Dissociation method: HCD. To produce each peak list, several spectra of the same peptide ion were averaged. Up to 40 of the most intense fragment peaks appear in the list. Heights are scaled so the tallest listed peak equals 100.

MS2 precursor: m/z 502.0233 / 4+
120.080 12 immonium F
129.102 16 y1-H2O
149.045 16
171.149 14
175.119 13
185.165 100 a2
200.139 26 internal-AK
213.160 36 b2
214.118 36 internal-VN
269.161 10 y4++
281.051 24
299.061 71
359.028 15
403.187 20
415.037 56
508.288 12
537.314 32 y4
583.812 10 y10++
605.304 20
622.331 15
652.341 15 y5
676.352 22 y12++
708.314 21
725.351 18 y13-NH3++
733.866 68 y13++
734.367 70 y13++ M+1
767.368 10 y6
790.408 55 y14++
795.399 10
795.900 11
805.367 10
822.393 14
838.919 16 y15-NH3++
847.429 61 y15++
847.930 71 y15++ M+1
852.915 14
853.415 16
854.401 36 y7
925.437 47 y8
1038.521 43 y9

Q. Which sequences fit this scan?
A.
1. LVVNIDNAKLASDDFRSK: 0.99